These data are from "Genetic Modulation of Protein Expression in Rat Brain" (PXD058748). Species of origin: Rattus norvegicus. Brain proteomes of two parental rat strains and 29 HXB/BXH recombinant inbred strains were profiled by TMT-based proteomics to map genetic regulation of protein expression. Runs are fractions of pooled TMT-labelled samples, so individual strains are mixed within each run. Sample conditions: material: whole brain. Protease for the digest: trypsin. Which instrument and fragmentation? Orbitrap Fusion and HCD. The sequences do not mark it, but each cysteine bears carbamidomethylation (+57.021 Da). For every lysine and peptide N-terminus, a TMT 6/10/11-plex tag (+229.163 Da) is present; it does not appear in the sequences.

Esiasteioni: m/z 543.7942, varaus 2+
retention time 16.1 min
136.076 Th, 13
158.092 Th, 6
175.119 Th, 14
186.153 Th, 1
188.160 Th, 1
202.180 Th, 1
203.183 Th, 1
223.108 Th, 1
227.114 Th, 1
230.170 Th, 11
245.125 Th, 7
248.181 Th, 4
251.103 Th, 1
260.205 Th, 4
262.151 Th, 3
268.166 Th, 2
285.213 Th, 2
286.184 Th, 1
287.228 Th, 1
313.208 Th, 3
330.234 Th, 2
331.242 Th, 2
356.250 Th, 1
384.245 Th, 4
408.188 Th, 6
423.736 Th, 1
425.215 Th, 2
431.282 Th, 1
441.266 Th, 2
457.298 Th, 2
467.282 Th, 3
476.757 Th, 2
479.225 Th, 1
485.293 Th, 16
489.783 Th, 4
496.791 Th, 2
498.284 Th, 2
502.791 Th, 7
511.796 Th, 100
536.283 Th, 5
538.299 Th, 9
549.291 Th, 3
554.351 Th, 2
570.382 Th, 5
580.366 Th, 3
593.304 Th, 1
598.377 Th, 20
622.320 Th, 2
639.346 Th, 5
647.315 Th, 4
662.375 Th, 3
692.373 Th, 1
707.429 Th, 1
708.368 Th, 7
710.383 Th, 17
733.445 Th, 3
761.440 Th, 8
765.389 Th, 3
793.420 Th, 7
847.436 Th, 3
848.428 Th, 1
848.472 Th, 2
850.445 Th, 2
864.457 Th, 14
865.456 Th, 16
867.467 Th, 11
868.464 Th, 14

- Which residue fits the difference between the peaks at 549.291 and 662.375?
  Here the gap is 113.084, a match for leucine or isoleucine (L/I) with its residue mass of 113.084.

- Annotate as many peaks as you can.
  y_1: 175.12
y_2: 262.15
y_3: 425.22
y_4: 538.30
y_5: 639.35
y_6: 710.38
b_3: 549.29
b_4: 662.38
y_1-NH3: 158.09
y_2-NH3: 245.13
y_3-NH3: 408.19
y_5-NH3: 622.32
y_6-H2O: 692.37
b_2-CH4SO: 384.25
b_3-CH4SO: 485.29
b_4-CH4SO: 598.38
b_5-CH4SO: 761.44
b_6-CH4SO: 848.47
parent-CH4SO(2+): 511.80
imm. Y: 136.08
whole tag: 230.17

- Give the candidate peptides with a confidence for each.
    M(+15.99)ATLYSR, probability 0.99

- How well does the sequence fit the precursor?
  The theoretical m/z is 543.7944, which gives an error of -0.3 ppm.

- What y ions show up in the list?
  y1, y2, y3, y4, y5 and y6.

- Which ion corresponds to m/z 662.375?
  m/z: 662.375 | Ion: b_4 | Description: the first 4 residues (MATL), charge 1+